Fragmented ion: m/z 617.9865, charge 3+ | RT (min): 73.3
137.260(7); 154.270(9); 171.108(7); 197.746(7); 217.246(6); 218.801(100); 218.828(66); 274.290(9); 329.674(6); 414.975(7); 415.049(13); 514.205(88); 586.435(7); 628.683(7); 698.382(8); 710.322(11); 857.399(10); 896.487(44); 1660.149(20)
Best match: HDFNPVFVPTLSFGFK
ID confidence: fairly high
PTMs: none | Chemical formula: C91H126N20O22 | Theoretical neutral mass: 1850.9356 Da | Mass error: +1.1 ppm | Share of listed intensity explained: 37% | Backbone bonds with an ion: 5 of 15 | Taxon: Drosophila melanogaster | Stretches of unproven order: H1-N4, P5-V6, P9-T10, L11-K16
Assignments: [(698.382, "y6"), (896.487, "y8"), (514.205, "b4"), (710.322, "b6"), (857.399, "b7")]

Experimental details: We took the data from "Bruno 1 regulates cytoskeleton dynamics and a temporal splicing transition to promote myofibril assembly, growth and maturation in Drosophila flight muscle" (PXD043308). Sample organism: Drosophila melanogaster. Proteins were proteolysed with trypsin. The spectra come from Q Exactive HF, and fragmentation was by HCD.